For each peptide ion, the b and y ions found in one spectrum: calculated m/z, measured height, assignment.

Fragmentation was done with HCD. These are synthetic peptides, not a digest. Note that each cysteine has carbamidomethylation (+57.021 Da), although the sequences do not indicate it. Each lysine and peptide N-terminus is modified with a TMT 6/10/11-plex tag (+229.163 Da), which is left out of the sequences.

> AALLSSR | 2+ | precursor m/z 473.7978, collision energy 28
175.119 849 y1
262.151 120 y2
301.207 420 b1
349.183 90 y3
372.244 360 b2
462.267 210 y4
485.328 989 b3
575.351 200 y5
598.413 999 b4
646.388 430 y6
685.445 869 b5
772.477 350 b6

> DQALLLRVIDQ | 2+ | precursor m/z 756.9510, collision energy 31
345.197 999 b1
520.827 500 y9^2
683.916 999 b10^2
770.461 500 b5

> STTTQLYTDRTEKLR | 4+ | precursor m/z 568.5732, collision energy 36
175.119 390 y1
288.203 20 y2
317.202 60 b1
323.234 150 y3^2
344.556 999 y6^3
382.898 20 y7^3
418.250 160 b2
438.279 110 y5^2
470.935 80 y9^3
508.630 90 y10^3
516.330 130 y6^2
519.298 410 b3
551.316 180 y11^3
573.843 40 y7^2
584.998 60 y12^3
618.681 50 y13^3
620.345 280 b4
624.367 160 y8^2
652.363 90 y14^3
662.030 70 b13^3
698.867 100 b10^2
699.725 390 b14^3
705.899 370 y9^2
748.404 330 b5
762.441 260 y10^2
813.912 40 b12^2
826.470 80 y11^2
861.488 90 b6
876.994 60 y12^2
1240.626 70 b9

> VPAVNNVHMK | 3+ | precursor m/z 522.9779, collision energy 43
322.691 280 y3^2
329.239 789 b1
372.225 10 y4^2
376.276 749 y1
426.291 50 b2
497.328 759 b3
507.316 999 y2
596.397 400 b4
619.847 20 y9^2
644.375 490 y3
710.440 340 b5
743.444 50 y4
824.483 260 b6
857.486 20 y5
923.551 40 b7
971.529 10 y6

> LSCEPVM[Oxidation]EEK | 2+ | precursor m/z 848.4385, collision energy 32
343.254 609 b1
376.276 460 y1
430.286 260 b2
489.262 30 y6^2
505.318 310 y2
590.317 220 b3
634.361 190 y3
719.360 999 b4
781.396 120 y4
880.465 30 y5
915.481 260 b6
977.518 390 y6
1062.516 60 b7
1106.560 70 y7
1191.559 90 b8
1266.591 50 y8
1320.601 90 b9
1353.623 190 y9

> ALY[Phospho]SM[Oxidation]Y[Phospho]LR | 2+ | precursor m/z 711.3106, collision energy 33
175.119 999 y1
288.203 290 y2
301.207 799 b1
414.291 420 b2
531.233 150 y3
657.321 470 b3
744.353 160 b4
765.300 140 y5
891.388 180 b5
1008.330 100 y6
1121.414 140 y7
1134.418 150 b6
1247.502 220 b7

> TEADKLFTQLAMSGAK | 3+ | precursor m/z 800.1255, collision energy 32
376.276 500 y1
504.334 333 y3
558.837 166 b6^2
591.366 500 y4
632.371 333 b7^2
646.325 333 b4
682.895 333 b8^2
722.407 500 y5
746.924 833 b9^2
793.444 666 y6
803.466 833 b10^2
838.985 999 b11^2
877.026 333 y12^2
904.505 333 b12^2
906.528 166 y7
948.021 166 b13^2
1034.587 166 y8